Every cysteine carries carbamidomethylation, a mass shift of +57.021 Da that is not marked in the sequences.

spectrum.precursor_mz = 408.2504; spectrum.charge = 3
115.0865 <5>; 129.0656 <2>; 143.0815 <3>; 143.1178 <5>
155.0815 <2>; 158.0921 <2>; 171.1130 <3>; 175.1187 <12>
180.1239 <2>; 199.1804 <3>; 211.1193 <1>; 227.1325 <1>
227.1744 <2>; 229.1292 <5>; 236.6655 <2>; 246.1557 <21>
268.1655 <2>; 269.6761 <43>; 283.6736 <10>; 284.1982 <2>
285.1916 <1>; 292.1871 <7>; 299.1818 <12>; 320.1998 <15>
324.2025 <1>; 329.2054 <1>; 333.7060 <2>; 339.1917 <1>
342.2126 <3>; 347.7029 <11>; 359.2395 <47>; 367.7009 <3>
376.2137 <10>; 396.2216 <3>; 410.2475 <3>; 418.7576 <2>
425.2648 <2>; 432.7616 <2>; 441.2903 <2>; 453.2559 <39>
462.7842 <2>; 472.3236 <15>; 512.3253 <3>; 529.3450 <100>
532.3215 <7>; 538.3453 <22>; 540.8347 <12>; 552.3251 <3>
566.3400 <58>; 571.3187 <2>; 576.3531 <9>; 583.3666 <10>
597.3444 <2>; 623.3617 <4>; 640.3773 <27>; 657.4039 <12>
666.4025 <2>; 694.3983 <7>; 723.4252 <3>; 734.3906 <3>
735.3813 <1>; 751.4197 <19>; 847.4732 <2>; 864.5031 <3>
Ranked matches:
#1 AARPGLQGLLAR | 99%
PTMs: none; Formula: C53H95N19O14; Monoisotopic mass: 1221.7306 Da; Precursor mass error: -1.0 ppm; Cleavages seen: 10 of 11; Observed mass: 1221.729 Da; Order taken from the database: P4-G5
Explained peaks:
- y1 +R, 175.1187
- y2 +A, 246.1557
- y3 +L, 359.2395
- y3^2+, 180.1239
- y4 +L, 472.3236
- y4^2+, 236.6655
- y5 +G, 529.3450
- y6 +Q, 657.4039
- y6^2+, 329.2054
- y9^2+ +PGL, 462.7842
- y10^2+ +R, 540.8347
- y11^2+ +A, 576.3531
- b2 +AA, 143.0815
- b3 +R, 299.1818
- b5 +PG, 453.2559
- b5^2+, 227.1325
- b6 +L, 566.3400
- b6^2+, 283.6736
- b7 +Q, 694.3983
- b7^2+, 347.7029
- b8 +G, 751.4197
- b8^2+, 376.2137
- b9 +L, 864.5031
- y1-17, 158.0921
- y2-17, 229.1292
- y3-17, 342.2126
- y6-17, 640.3773
- y10-17^2+, 532.3215
- b7-17^2+, 339.1917
- b8-17, 734.3906
- b8-17^2+, 367.7009
- b9-17, 847.4732
- a2, 115.0865
- a5, 425.2648
- a6, 538.3453
- a7, 666.4025
- a8, 723.4252
- internal GL-28, 143.1178
- internal PG, 155.0815
- internal GL, 171.1130
- internal LL-28, 199.1804
- internal LL, 227.1744
- internal PGL, 268.1655
- internal GLL, 284.1982
- internal PGLQ, 396.2216

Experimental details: Experimental condition: run type: standard. Dissociation method: HCD. Origin: chemical peptide synthesis.